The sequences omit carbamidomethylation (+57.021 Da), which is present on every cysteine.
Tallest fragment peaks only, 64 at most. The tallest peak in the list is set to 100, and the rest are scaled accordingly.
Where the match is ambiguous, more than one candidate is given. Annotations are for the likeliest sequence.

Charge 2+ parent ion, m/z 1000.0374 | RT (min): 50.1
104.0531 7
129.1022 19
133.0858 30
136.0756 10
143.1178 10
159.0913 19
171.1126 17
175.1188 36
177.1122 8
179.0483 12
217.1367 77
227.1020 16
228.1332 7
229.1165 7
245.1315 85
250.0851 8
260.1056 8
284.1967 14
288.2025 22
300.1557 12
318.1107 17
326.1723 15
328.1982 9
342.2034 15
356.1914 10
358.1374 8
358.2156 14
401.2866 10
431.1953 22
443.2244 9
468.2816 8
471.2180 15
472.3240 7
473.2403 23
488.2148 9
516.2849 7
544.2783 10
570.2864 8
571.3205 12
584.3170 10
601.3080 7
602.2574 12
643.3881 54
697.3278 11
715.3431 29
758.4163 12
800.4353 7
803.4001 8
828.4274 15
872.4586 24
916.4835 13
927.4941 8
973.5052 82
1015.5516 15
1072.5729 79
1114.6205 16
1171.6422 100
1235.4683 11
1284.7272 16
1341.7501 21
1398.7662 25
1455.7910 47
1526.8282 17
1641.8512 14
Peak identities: [(175.12, "y1 +R"), (288.20, "y2 +L"), (401.29, "y3 +I"), (472.32, "y4 +A"), (643.39, "y6 +GN"), (758.42, "y7 +D"), (872.46, "y8 +N"), (973.51, "y9 +T"), (1072.57, "y10 +V"), (1171.64, "y11 +V"), (1284.73, "y12 +I"), (1341.75, "y13 +G"), (1398.77, "y14 +G"), (1455.79, "y15 +G"), (1526.83, "y16 +A"), (1641.85, "y17 +D"), (245.13, "b2 +ML"), (358.22, "b3 +L"), (473.24, "b4 +D"), (544.28, "b5 +A"), (715.34, "b8 +GGG"), (828.43, "b9 +I"), (927.49, "b10 +V"), (697.33, "b8-H2O"), (217.14, "a2"), (516.28, "a5"), (800.44, "a9"), (143.12, "internal GI-CO"), (171.11, "internal GI"), (228.13, "internal GGI"), (229.12, "internal LD"), (300.16, "internal LDA"), (342.20, "internal LLD"), (356.19, "internal GNAI"), (358.14, "internal DGNA"), (104.05, "immonium M")]
ID: MLLDAGGGIVVTNDGNAILR
Est. probability: 99%
Elemental formula: C85H147N25O28S
Calculated monoisotopic mass: 1998.0568 Da
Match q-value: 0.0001
Neutral mass: 1998.060 Da

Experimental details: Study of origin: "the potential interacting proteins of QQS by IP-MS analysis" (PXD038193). This one is from Arabidopsis thaliana. Sample details: material: anthers; time: flower stage 12-15; genotype: QQS overexpression (35S:QQS-Flag); extract: anti-FLAG immunoprecipitation. Enzymatic digestion was performed using trypsin. Instrument: LTQ, HCD.